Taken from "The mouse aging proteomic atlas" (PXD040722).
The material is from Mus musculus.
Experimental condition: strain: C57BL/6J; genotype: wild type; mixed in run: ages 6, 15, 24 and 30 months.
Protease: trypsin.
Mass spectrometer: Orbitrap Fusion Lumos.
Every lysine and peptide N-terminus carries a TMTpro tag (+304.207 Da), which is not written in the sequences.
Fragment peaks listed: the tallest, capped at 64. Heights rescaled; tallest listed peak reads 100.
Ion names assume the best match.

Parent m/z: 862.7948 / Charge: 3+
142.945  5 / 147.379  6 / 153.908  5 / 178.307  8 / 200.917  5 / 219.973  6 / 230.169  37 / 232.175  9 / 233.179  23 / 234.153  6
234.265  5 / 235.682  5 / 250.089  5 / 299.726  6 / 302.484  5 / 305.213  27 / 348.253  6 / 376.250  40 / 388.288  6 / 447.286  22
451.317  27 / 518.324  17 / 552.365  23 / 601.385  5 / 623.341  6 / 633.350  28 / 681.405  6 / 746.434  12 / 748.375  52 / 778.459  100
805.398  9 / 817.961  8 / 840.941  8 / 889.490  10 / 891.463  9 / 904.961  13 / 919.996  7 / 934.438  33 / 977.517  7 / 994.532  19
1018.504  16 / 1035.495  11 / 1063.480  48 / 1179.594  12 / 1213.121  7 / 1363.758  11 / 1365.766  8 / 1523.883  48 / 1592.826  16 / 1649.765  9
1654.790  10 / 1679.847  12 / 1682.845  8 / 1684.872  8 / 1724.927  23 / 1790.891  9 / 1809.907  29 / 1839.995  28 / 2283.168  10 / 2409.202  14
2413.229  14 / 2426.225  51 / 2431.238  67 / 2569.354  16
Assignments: 451.317 -> y1 | 552.365 -> y2 | 681.405 -> y3 | 778.459 -> y4 | 994.532 -> y6 | 1523.883 -> y8 | 919.996 -> y11++ | 977.517 -> y12++ | 376.250 -> b1 | 447.286 -> b2 | 518.324 -> b3 | 633.350 -> b4 | 748.375 -> b5 | 805.398 -> b6 | 934.438 -> b7 | 1063.480 -> b8 | 1592.826 -> b10 | 904.961 -> b12++ | 889.490 -> y5-H2O | 817.961 -> y9-H2O++ | 1790.891 -> b12-H2O | 348.253 -> a1 | 746.434 -> internal EPKS | 305.213 -> tag ion
Plausible peptides:
#1 AAADDGEEPKSEPETK, 99%
Mods: only the fixed ones | Chemical formula: C92[13C]21H183N21[15N]6O40 | Monoisotopic mass: 2585.3642 Da | Matched intensity: 52% | Backbone bonds with an ion: 13 of 15 | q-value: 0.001 | From protein: DNA repair nuclease/redox regulator APEX1 (Apex1, P28352) | Location: 8-23 | Species: Mus musculus | Observed mass: 2585.363 Da | Order taken from the database: P9-K10, S11-E12